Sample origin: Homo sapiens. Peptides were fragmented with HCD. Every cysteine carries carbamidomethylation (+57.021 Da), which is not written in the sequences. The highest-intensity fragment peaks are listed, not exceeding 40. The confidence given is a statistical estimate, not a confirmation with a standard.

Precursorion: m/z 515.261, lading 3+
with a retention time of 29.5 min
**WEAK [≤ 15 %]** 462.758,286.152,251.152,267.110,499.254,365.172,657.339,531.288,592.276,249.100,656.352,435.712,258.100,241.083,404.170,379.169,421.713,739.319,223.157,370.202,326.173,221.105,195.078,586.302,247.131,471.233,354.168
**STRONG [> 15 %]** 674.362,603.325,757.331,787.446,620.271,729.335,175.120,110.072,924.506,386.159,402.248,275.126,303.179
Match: [Gln->pyro-Glu]-QEIEHHLASNVQR
How sure: 99%
Modified residues: cyclisation to pyroglutamate on the N-terminus | Calculated monoisotopic mass: 1542.7539 Da | Bond coverage: 10 of 12 | Protein match: Coiled-coil domain-containing protein 50 (CCDC50, Q8IVM0) | Protein positions: 36-48 | Measured neutral mass: 1542.761 Da | Residues the ladder does not order: Q1-E2, S9-N10
Assigned peaks: 175.120 [y1]; 303.179 [y2]; 402.248 [y3]; 603.325 [y5]; 674.362 [y6]; 787.446 [y7]; 924.506 [y8]; 462.758 [y8 2+]; 531.288 [y9 2+]; 241.083 [b2]; 354.168 [b3]; 620.271 [b5]; 757.331 [b6]; 379.169 [b6 2+]; 435.712 [b7 2+]; 471.233 [b8 2+]; 286.152 [y2-NH3]; 586.302 [y5-NH3]; 656.352 [y6-H2O]; 657.339 [y6-NH3]; 739.319 [b6-H2O]; 326.173 [a3]; 592.276 [a5]; 729.335 [a6]; 223.157 [int. HL-CO]; 247.131 [int. HH-CO]; 249.100 [int. EH-H2O]; 251.152 [int. HL]; 267.110 [int. EH]; 275.126 [int. HH]; 386.159 [int. EHH-H2O]; 404.170 [int. EHH]; 110.072 [immonium H]